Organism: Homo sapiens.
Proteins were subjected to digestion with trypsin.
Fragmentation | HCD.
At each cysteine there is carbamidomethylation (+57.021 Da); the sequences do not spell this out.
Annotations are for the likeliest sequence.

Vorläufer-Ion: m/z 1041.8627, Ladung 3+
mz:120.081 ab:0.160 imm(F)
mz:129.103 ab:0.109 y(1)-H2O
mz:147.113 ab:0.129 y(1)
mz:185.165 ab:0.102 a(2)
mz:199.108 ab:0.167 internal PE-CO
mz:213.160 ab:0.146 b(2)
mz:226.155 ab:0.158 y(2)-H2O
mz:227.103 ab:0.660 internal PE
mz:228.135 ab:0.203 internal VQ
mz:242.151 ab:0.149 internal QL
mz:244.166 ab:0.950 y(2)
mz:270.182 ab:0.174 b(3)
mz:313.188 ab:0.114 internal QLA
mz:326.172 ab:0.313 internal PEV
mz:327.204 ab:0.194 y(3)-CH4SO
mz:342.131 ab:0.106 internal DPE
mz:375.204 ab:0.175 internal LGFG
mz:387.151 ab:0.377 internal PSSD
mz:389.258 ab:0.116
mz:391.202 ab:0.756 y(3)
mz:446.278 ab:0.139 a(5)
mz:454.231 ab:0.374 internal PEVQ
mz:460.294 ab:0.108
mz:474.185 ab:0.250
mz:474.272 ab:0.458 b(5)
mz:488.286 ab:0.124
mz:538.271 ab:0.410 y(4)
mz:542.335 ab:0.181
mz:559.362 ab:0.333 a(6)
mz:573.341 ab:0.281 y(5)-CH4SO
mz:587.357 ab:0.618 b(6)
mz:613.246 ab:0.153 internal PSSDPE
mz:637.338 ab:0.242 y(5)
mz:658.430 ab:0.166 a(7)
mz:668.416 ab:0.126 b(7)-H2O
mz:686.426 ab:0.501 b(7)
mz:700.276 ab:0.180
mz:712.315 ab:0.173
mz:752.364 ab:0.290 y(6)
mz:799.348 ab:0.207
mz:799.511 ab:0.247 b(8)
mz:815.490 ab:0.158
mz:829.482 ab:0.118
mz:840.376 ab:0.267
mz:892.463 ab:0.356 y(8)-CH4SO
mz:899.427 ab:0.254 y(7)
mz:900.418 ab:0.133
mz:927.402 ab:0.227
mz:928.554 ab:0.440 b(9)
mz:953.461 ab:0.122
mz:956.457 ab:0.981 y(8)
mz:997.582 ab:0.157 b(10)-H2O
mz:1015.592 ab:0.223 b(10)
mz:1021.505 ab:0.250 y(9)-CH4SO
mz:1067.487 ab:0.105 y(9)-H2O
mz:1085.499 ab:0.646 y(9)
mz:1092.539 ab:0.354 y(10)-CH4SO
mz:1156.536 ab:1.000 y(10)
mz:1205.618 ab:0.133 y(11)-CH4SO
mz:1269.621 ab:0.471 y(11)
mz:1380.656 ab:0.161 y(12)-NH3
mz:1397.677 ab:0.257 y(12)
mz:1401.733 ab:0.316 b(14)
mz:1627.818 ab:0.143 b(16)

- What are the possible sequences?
  VLGFGIVLESPSSDPEVQLAEGFDVFM(ox)PK, probability 99%

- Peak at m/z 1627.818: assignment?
  Peak m/z 1627.818 -> b(16): the first 16 residues (VLGFGIVLESPSSDPE), charge 1+.

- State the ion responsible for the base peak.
  m/z 1156.536 is identified as y(10), representing the last 10 residues (AEGFDVFMPK), charge 1+.

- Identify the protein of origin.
  BEN domain-containing protein 7 (BEND7, Q8N7W2), residues 266 to 294.

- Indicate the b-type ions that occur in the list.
  b2, b3, b5, b6, b7, b8, b9, b10, b14 and b16.